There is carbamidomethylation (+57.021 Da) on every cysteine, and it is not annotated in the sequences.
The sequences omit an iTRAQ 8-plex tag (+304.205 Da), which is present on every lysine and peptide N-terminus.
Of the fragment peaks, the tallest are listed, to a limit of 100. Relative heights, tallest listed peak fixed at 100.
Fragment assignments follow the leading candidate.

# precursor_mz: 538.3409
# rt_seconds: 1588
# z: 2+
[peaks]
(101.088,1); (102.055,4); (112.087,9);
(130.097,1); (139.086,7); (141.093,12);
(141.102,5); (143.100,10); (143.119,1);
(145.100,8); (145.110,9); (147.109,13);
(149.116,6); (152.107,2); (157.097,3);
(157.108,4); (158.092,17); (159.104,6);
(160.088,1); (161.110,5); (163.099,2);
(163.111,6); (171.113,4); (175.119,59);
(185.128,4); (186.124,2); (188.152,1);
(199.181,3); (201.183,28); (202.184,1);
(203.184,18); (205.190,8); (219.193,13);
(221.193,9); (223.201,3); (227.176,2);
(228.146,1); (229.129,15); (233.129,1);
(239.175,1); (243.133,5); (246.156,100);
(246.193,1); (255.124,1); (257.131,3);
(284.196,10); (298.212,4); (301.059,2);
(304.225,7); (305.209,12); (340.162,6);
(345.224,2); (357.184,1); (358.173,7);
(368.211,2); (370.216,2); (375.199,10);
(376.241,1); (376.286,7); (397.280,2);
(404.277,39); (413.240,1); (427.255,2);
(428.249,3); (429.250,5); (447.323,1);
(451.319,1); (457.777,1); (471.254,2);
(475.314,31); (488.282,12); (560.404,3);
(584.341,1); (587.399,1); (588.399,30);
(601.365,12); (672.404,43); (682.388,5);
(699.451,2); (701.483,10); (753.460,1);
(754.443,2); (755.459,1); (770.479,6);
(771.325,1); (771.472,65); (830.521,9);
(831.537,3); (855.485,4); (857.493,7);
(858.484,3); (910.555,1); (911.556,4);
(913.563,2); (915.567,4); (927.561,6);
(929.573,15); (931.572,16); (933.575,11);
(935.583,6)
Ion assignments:
ion	m/z
y1+	175.119
y2+	246.156
y3+	375.199
y4+	488.282
y5+	601.365
y6+	672.404
b1+	404.277
b2+	475.314
b3+	588.399
b4+	701.483
b5+	830.521
y1-H2O+	157.108
y1-NH3+	158.092
y2-H2O+	228.146
y2-NH3+	229.129
y3-H2O+	357.184
y3-NH3+	358.173
y4-NH3+	471.254
y5-NH3+	584.341
a1+	376.286
a2+	447.323
a3+	560.404
internal-AL	185.128
internal-LI-CO	199.181
internal-LI	227.176
internal-IE	243.133
internal-ALI	298.212
internal-ALIE	427.255
Imm-E	102.055
Imm-R-NH3	112.087
Possible sequences:
1. VALIEAR (confidence 0.99)
Mods: only the fixed ones
Elemental formula: C41[13C]7H86N13[15N]O13
Monoisotopic mass: 1074.6704 Da
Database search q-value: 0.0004
Protein: GUN4-like domain-containing protein (MAE_35780, B0JNH0)
Position in protein: 22-28
Organism: Microcystis aeruginosa
Residues whose order the peaks leave open: none

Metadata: Sample organism: Microcystis aeruginosa. The study asks how phosphorus limitation changes the proteome of the bloom-forming cyanobacterium Microcystis aeruginosa FACHB-905 and its microcystin production. Cultures were grown for 7 days at 5.4, 0.054 or 0 mg/L phosphorus, and biological replicates were combined in one 8-plex iTRAQ experiment. The runs are the 15 SCX fractions of that single labelled mixture. Cells ground in liquid nitrogen, TCA/acetone precipitation, SDT lysis, FASP trypsin digestion, 8-plex iTRAQ labelling, pooled, SCX fractionation into 15 fractions, C18 nanoLC-MS/MS (60 min) on Q Exactive, positive mode, top-10 HCD. Recorded for this sample: strain: FACHB-905; material: cells; medium: BG-11 with varied phosphorus; time: 7 days; mixed conditions: phosphorus 5.4 mg/L (2 replicates), 0.054 mg/L (3 replicates), 0 mg/L (3 replicates); fraction: SCX fraction 5. Proteins were digested with trypsin. Instrument: Q Exactive HF; fragmentation: HCD.